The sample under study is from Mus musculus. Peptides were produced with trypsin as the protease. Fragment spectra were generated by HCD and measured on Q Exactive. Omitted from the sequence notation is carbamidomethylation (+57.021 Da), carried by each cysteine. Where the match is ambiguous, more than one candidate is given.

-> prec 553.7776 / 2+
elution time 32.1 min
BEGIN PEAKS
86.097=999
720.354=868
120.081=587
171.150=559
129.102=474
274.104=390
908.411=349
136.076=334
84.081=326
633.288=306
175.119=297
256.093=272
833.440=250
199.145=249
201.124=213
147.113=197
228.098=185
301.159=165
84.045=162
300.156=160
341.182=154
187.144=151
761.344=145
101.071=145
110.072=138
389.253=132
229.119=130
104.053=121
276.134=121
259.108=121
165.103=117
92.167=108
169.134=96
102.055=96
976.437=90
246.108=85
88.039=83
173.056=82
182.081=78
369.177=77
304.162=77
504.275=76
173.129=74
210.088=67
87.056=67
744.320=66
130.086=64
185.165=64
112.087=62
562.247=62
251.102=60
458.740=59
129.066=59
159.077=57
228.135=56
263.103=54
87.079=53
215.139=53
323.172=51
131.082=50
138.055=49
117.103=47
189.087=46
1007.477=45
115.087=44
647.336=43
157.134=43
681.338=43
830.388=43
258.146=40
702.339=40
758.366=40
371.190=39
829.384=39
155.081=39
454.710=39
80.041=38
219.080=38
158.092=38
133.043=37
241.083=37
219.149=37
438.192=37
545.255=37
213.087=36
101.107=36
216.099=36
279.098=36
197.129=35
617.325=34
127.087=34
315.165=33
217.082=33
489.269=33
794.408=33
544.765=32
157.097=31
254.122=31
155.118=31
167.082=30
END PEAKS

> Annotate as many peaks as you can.
y1+ +R at 175.119 | y2+ +E at 304.162 | y4+ +EE at 562.247 | y5+ +A at 633.288 | y6+ +Q at 761.344 | y7+ +F at 908.411 | y7++ at 454.710 | y8+ +V at 1007.477 | b2+ +VV at 199.145 | y1-NH3+ at 158.092 | y6-NH3+ at 744.320 | a2+ at 171.150 | immonium E-H2O at 84.045 | immonium Q at 101.071 | immonium E at 102.055 | immonium R-NH3 at 112.087 | immonium F at 120.081

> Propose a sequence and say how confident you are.
1. VVFQAEEER: 0.99

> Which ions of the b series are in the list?
b2.

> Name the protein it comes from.
Unconventional myosin-Va (Myo5a, Q99104), residues 249 to 257.